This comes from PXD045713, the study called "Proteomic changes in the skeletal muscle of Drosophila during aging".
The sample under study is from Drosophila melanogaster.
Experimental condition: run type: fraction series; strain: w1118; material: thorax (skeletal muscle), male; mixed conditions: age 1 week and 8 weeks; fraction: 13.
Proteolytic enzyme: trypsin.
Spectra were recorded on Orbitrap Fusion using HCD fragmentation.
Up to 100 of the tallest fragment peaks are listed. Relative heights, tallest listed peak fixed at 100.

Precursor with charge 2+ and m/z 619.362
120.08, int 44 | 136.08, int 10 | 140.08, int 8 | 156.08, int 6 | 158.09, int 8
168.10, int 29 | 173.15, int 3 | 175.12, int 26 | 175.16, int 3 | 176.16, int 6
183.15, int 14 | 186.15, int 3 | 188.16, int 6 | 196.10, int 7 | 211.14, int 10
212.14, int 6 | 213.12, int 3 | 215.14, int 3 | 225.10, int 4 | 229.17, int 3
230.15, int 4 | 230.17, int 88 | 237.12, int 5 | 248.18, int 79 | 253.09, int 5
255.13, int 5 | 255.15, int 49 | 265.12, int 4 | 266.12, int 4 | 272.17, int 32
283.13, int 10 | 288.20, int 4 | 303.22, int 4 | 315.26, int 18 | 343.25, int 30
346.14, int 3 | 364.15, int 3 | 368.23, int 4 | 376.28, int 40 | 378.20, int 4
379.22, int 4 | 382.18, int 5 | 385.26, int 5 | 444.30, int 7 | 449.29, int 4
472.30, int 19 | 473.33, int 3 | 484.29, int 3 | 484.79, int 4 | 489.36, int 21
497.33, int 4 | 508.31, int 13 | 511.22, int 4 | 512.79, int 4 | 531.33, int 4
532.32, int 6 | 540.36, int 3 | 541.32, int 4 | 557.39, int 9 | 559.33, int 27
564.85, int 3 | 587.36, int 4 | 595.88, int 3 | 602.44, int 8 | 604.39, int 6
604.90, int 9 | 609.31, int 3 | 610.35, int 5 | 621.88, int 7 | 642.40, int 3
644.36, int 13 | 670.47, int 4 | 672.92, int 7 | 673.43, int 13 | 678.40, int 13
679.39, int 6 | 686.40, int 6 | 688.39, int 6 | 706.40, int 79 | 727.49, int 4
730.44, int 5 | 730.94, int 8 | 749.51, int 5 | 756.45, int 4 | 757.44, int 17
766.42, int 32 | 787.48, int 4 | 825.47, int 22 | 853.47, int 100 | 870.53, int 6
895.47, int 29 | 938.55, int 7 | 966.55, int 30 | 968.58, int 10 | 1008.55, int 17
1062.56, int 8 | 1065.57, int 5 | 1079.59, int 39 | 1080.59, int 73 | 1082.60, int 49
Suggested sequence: (tmt)-LESFFIPR, probability 0.99
Modified residues: a TMT 6/10/11-plex tag on the N-terminus
Molecular formula: C57[13C]4H93N12[15N]O14
Monoisotopic mass: 1236.7069 Da
Explained intensity: 52%
Bond coverage: 7 of 7
From protein: Probable RNA-binding protein CG14230 (CG14230, Q9VWD4)
Location: 512-519
Protein's organism: Drosophila melanogaster
Measured neutral mass: 1236.709 Da
Residues whose order the peaks leave open: none
Fragment matches:
120.08: imm. F
158.09: y1-NH3
175.12: y1
183.15: internal IP-CO
211.14: internal IP
230.17: intact tag
255.15: y2-NH3
272.17: y2
315.26: a1
343.25: b1
346.14: internal ESF-H2O
364.15: internal ESF
368.23: y3-NH3
382.18: internal SFF
385.26: y3
444.30: a2
472.30: b2
511.22: internal ESFF
531.33: a3
532.32: y4
541.32: b3-H2O
559.33: b3
610.35: precursor-H2O++
678.40: a4
679.39: y5
688.39: b4-H2O
706.40: b4
766.42: y6
825.47: a5
853.47: b5
895.47: y7
938.55: a6
966.55: b6